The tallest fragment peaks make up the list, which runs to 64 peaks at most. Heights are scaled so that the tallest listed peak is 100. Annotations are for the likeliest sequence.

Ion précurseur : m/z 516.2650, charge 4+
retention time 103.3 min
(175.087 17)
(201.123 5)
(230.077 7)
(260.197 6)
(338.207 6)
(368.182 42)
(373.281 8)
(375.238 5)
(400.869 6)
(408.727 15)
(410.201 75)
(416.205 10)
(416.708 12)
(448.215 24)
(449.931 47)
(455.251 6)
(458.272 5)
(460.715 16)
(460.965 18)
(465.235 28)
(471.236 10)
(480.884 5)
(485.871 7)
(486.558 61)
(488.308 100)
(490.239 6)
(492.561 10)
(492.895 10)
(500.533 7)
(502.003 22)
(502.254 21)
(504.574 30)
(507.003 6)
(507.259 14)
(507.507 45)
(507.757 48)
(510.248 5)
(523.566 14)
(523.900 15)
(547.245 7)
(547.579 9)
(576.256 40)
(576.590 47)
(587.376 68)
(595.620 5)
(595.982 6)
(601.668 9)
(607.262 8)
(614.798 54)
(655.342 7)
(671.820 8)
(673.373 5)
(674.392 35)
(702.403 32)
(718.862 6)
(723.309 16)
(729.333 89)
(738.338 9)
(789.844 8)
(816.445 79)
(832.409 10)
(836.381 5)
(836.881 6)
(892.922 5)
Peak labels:
* 260.197 = y2
* 373.281 = y3
* 488.308 = y4
* 587.376 = y5
* 702.403 = y6
* 816.445 = y7
* 408.727 = y7++
* 655.342 = y11++
* 416.205 = b10+++
* 738.338 = b12++
* 492.561 = b12+++
* 607.262 = b5-H2O
* 368.182 = b6-H2O++
* 832.409 = b7-H2O
* 416.708 = b7-H2O++
* 465.235 = b8-H2O++
* 614.798 = b10-H2O++
* 671.820 = b11-H2O++
* 729.333 = b12-H2O++
* 836.381 = b14-H2O++
* 892.922 = b15-H2O++
* 230.077 = int ND
* 723.309 = int PPPW(ox)ND
* 492.895 = b12+++ M+1
* 836.881 = b14-H2O++ M+1
Candidate peptides: {"ETAHWKPPPW(ox)NDVDILK": "20%", "ETAHWKPP(ox)PWNDVDILK": "5%", "ETAHWKPPP(ox)WNDVDILK": "5%"}
Observed mass: 2061.031 Da

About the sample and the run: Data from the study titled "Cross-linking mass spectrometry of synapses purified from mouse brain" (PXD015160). organism=Mus musculus. Conditions of this sample: material: hippocampal synaptosomes; treatment: DSSO cross-linking. The protease here was trypsin. Measured on LTQ Orbitrap (CID).